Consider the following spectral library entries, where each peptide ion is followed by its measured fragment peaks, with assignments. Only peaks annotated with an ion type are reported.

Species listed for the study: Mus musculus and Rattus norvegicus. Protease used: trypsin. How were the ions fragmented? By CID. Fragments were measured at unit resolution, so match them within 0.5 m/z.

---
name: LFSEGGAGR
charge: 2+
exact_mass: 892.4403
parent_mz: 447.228
mass: [233.15, 261.13, 308.13, 348.24, 360.24, 381.72, 417.21, 459.23, 477.28, 546.27, 615.31, 633.32, 780.34]
ab: [32, 27, 21, 6, 10, 8, 25, 6, 4, 10, 12, 100, 4]
assignment: ["a2", "b2", "y7-H2O++", "b3", "y4", "y8-H2O++", "y5", "b4-H2O", "b4", "y6", "y7-H2O", "y7", "y8"]
Probability: 99%

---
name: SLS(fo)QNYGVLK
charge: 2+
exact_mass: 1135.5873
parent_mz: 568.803
mass: [173.08, 201.05, 260.17, 316.14, 359.32, 416.28, 459.86, 525.38, 540.36, 579.42, 693.45, 721.39, 761.44, 804.49, 821.57, 859.45, 860.45, 877.48, 918.49, 936.53, 937.62, 972.53, 990.53]
ab: [13, 14, 9, 3, 4, 12, 15, 5, 4, 13, 15, 2, 4, 3, 12, 4, 5, 5, 5, 100, 2, 2, 4]
assignment: ["a2", "b2", "y2", "b3", "y3", "y4 or a4", "y8-H2O++", "y9++", "b5-H2O", "y5", "y6", "b6", "b7-NH3", "y7-NH3", "y7", "b8-H2O", "b8-NH3", "b8", "y8-H2O", "y8", "y8 iso1", "b9-H2O", "b9"]
Probability: 90%